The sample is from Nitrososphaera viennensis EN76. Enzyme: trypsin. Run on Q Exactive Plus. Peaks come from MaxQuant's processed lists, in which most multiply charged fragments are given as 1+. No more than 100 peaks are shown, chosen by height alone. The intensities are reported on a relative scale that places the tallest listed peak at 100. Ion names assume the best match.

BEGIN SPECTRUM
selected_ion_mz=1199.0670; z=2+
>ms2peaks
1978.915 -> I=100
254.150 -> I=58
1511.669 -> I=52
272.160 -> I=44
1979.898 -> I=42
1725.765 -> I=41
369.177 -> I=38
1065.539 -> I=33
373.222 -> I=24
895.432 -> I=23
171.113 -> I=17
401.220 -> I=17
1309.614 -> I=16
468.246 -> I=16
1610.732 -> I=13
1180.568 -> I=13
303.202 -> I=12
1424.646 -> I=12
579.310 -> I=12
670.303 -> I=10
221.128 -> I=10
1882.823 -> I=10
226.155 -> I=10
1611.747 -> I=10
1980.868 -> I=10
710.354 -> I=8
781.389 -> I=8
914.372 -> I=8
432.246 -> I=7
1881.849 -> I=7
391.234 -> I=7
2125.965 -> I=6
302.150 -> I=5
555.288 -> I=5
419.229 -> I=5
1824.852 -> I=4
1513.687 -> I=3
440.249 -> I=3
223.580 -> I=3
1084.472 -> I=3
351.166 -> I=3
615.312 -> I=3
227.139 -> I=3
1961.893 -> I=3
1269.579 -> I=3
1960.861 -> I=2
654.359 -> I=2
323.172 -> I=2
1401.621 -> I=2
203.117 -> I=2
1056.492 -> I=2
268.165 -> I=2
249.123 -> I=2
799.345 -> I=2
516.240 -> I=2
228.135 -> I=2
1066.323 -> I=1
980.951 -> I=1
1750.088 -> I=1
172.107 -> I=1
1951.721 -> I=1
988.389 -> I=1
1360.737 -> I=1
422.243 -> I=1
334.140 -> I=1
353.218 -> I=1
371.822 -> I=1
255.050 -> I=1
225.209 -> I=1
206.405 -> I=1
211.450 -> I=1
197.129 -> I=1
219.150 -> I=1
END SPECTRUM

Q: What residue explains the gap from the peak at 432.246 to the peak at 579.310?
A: Measured gap 147.064 versus residue mass 147.068: a match to phenylalanine (F).

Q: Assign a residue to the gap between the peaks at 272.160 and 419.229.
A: It works out to 147.069, which fits phenylalanine (F) (residue mass 147.068).

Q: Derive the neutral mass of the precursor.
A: Using (m/z − 1.00728) × 2, the mass is 2396.119 Da.

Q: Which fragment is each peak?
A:
m/z 303.20: y3
m/z 432.25: y4
m/z 579.31: y5
m/z 710.35: y6
m/z 781.39: y7
m/z 895.43: y8
m/z 1065.54: y10
m/z 1180.57: y11
m/z 1309.61: y12
m/z 1424.65: y13
m/z 1511.67: y14
m/z 1610.73: y15
m/z 1725.77: y16
m/z 1824.85: y17
m/z 1881.85: y18
m/z 1978.92: y19
m/z 2125.97: y20
m/z 171.11: b2
m/z 272.16: b3
m/z 419.23: b4
m/z 1961.89: y19-NH3
m/z 980.95: y19-H2O 2+
m/z 254.15: b3-H2O
m/z 401.22: b4-H2O
m/z 555.29: b6-H2O
m/z 654.36: b7-H2O
m/z 391.23: a4
m/z 221.13: int TF-CO
m/z 228.14: int IN
m/z 249.12: int TF
m/z 302.15: int FPG
m/z 334.14: int FEG
m/z 369.18: int PGVD
m/z 468.25: int PGVDV
m/z 1611.75: y15 isotope

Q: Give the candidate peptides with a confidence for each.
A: VATFPGVDVSDEDGINAMFEGVK
Estimated confidence: 0.99

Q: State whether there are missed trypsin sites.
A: Zero.

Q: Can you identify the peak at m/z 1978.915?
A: m/z 1978.915 is identified as y19, representing the last 19 residues (PGVDVSDEDGINAMFEGVK), charge 1+.

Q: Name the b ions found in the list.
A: b2, b3 and b4.